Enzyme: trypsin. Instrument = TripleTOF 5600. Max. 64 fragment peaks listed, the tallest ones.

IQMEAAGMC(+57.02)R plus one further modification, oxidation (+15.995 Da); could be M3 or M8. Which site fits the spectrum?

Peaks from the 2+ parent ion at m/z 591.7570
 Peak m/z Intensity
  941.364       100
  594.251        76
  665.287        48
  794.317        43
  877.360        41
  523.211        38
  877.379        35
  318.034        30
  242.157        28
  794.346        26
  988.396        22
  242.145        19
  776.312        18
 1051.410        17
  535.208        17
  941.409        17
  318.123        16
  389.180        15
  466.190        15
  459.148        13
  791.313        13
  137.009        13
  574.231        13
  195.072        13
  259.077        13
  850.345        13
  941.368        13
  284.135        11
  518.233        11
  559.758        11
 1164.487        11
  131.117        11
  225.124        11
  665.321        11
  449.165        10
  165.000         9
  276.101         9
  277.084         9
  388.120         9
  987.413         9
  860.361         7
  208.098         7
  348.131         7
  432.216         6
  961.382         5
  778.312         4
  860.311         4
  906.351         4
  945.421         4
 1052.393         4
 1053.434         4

Site = M3; peptide = IQM(+15.99)EAAGMC(+57.02)R. Agreement with y5 at 594.251, y6 at 665.287 and y7 at 794.317 is found for M3 but not for M8.

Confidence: 0.99
Assignments:
y3 466.190
y4 523.211
y5 594.251
y6 665.287
y7 794.317
y8 941.364
y9 2+ 535.208
b3 389.180
b4 518.233
y2-NH3 318.123
y3-NH3 449.165
y7-H2O 776.312
y8-CH4SO 877.360
y9-H2O 1051.410
y9-NH3 1052.393
b2-NH3 225.124
p-CH4SO 2+ 559.758
int. M(+15.99)E-H2O 259.077
int. QM(+15.99) 276.101
int. M(+15.99)E 277.084